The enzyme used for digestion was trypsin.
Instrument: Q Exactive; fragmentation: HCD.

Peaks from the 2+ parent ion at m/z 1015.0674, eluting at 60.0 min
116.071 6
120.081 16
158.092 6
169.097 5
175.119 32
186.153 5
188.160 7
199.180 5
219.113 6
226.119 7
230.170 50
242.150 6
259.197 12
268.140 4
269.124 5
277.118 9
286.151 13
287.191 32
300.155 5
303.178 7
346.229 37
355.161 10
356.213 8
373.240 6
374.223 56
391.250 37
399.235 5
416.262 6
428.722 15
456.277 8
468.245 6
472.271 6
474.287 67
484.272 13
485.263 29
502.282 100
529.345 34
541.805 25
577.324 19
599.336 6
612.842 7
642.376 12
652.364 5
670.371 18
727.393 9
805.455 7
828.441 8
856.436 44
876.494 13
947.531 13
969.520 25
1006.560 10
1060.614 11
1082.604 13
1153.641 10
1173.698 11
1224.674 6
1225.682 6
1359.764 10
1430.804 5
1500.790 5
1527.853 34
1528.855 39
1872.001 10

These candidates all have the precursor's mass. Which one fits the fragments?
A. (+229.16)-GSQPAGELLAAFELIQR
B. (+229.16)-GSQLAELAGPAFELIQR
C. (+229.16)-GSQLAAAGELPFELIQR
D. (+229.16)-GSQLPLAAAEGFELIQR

Option A.

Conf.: secure, 99%
Fragment matches: 120.081 Imm-F, 158.092 y(1)-NH3, 169.097 int(PA), 175.119 y(1), 219.113 int(AF), 226.119 int(QP), 230.170 cleaved tag, 242.150 int(IQ), 259.197 a(1), 277.118 int(FE), 286.151 y(2)-NH3, 287.191 b(1), 300.155 int(GEL), 303.178 y(2), 346.229 a(2), 355.161 int(PAGE), 356.213 b(2)-H2O, 374.223 b(2), 399.235 y(3)-NH3, 416.262 y(3), 468.245 int(PAGEL), 474.287 a(3), 484.272 b(3)-H2O, 502.282 b(3), 529.345 y(4), 599.336 b(4), 642.376 a(5), 652.364 b(5)-H2O, 670.371 b(5), 727.393 b(6), 805.455 y(6), 828.441 a(7), 856.436 b(7), 876.494 y(7), 947.531 y(8), 969.520 b(8), 1006.560 parent-NH3 2+, 1060.614 y(9), 1082.604 b(9), 1153.641 b(10), 1173.698 y(10), 1224.674 b(11), 1225.682 b(11) isotope, 1359.764 y(12), 1430.804 y(13), 1500.790 b(13), 1527.853 y(14), 1528.855 y(14) isotope